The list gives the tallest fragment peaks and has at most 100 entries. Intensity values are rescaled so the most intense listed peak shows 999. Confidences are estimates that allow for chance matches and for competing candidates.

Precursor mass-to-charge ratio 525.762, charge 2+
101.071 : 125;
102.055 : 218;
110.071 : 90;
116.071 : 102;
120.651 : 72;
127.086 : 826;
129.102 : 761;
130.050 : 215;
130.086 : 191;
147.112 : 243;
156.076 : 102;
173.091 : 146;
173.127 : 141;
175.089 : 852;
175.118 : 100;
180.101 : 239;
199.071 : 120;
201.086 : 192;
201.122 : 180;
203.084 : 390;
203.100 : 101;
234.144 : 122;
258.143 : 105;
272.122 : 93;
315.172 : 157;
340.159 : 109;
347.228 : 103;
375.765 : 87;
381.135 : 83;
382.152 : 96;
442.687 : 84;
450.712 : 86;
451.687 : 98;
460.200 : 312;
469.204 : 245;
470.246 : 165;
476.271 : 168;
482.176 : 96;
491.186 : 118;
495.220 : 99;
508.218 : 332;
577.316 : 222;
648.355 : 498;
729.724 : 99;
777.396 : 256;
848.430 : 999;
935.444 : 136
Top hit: AMAEATELSK, probability 99%
Calculated mass: 1049.5063 Da | Explained intensity: 49% | Bond coverage: 8 of 9 | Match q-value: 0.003 | Organism: Blautia producta | Order taken from the database: A1-M2
Interpreted peaks:
102.055,immonium E
129.102,y1-H2O
130.086,y1-NH3
147.112,y1
175.089,a2
203.084,b2
234.144,y2
272.122,AEA internal
347.228,y3
476.271,y4
577.316,y5
648.355,y6
777.396,y7
848.430,y8

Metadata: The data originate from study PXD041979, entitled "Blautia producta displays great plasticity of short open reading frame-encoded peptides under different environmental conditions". The specimen is from Blautia producta ATCC 27340 = DSM 2950. Proteins were digested with trypsin. Ions fragmented via HCD.